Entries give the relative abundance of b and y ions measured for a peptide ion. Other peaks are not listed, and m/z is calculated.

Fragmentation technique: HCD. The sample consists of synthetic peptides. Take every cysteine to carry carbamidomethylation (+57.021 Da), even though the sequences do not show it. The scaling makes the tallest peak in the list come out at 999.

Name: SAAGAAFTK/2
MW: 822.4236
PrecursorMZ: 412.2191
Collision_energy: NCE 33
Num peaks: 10
147.113 440 y1
159.076 999 b2
230.114 71 b3
248.160 542 y2
395.229 390 y3
466.266 283 y4
537.303 192 y5
594.325 767 y6
665.362 900 y7
736.399 49 y8

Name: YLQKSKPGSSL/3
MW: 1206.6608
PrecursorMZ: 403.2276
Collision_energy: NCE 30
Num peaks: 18
132.102 999 y1
219.134 337 y2
277.155 325 b2
306.166 31 y3
338.187 63 y7++
402.235 76 y8++
405.213 109 b3
460.240 687 y5
466.264 82 y9++
495.274 20 b9++
522.806 227 y10++
533.308 29 b4
538.790 46 b10++
588.335 93 y6
620.340 87 b5
675.367 388 y7
803.462 379 y8
931.521 27 y9

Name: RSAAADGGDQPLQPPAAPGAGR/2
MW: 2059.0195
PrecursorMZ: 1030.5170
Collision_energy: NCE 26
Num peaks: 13
175.119 35 y1
457.252 102 y5
572.279 999 b6
793.432 132 y9
801.349 850 b9
929.407 74 b10
1131.627 61 y12
1139.544 39 b12
1259.686 655 y13
1267.603 182 b13
1488.755 606 y16
1603.782 41 y17
1903.926 52 y21

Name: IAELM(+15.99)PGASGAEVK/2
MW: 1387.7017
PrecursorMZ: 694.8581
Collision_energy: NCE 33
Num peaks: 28
147.113 47 y1
185.128 269 b2
246.181 62 y2
314.171 432 b3
375.224 24 y3
408.217 52 y9++
427.255 110 b4
446.261 21 y4
481.734 47 y10++
503.282 49 y5
538.276 7 y11++
574.291 44 b5
590.314 78 y6
602.798 1 y12++
638.316 4 y13++
661.352 36 y7
671.343 1 b6
718.373 66 y8
728.365 2 b7
799.402 3 b8
815.426 999 y9
943.455 2 b10
962.461 99 y10
1014.492 2 b11
1075.545 33 y11
1143.535 1 b12
1204.588 18 y12
1275.625 10 y13